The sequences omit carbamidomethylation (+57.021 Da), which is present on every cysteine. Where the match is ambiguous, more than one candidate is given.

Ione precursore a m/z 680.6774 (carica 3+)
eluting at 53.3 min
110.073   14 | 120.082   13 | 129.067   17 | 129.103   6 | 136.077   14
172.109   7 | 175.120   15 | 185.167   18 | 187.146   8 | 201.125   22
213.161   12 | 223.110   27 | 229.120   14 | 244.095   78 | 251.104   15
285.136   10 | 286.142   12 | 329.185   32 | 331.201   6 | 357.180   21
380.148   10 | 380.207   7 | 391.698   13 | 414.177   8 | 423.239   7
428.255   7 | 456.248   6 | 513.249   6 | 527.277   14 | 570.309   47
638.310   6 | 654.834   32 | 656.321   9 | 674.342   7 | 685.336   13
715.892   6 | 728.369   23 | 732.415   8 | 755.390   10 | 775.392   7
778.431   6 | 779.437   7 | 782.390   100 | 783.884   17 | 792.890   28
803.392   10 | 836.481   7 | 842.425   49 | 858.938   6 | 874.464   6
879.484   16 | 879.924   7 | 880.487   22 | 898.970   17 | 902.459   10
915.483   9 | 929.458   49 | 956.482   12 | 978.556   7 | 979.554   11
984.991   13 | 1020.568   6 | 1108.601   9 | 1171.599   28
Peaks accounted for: 685.336 is y5 | 1171.599 is y9 | 654.834 is y10²⁺ | 728.369 is y11²⁺ | 792.890 is y12²⁺ | 842.425 is y13²⁺ | 898.970 is y14²⁺ | 956.482 is y15²⁺ | 984.991 is y16²⁺ | 129.067 is b2 | 244.095 is b3 | 357.180 is b4 | 456.248 is b5 | 513.249 is y8-H2O²⁺ | 783.884 is y12-H2O²⁺ | 329.185 is a4 | 428.255 is a5 | 286.142 is internal GDL | 110.073 is immonium H | 120.082 is immonium F
Candidate sequences: {"AGDLVEFHKFPNFTFRD": "fair, 65%", "AGDLVEFHKFNPFTFRD": "speculative, 35%"}
Precursor neutral mass: 2039.010 Da

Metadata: The sample analysed here came from Homo sapiens. Frag. method: HCD.